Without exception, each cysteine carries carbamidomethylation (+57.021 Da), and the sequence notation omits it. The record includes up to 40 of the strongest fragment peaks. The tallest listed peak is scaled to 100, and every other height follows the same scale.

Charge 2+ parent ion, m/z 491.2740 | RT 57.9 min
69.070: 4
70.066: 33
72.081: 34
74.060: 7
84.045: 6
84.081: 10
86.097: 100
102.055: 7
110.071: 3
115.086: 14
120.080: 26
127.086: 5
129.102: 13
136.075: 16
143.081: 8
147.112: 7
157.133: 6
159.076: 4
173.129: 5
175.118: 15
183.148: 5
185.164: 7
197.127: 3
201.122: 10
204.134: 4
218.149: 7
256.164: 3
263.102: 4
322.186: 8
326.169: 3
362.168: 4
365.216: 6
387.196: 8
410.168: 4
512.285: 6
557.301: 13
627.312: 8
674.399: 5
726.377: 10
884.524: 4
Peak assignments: {"147.112": "y1 +K", "218.149": "y2 +A", "365.216": "y3 +F", "512.285": "y4 +F", "627.312": "y5 +D", "726.377": "y6 +V", "143.081": "b2 +AA", "256.164": "b3 +I", "129.102": "y1-H2O", "201.122": "y2-NH3", "115.086": "a2", "263.102": "internal-DF", "362.168": "internal-VDF", "410.168": "internal-DFF", "72.081": "immonium V", "84.081": "immonium K-NH3", "86.097": "immonium L/I", "120.080": "immonium F"}
Candidate: AAIVDFFAK
Match confidence: 0.99
Formula: C48H72N10O12
Theoretical neutral mass: 980.5331 Da
Mass error: +0.3 ppm
Cleavages seen: 7 of 8
Protein match: Carboxypeptidase (PHATRDRAFT_22901, B7G947)
Species: Phaeodactylum tricornutum
Neutral mass: 980.533 Da

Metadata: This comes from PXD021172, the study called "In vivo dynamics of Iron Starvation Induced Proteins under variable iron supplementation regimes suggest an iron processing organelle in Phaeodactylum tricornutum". The sample analysed here came from Phaeodactylum tricornutum. The sample: material: cells. The protein sample was treated with trypsin for digestion. Instrument used: Q Exactive Plus.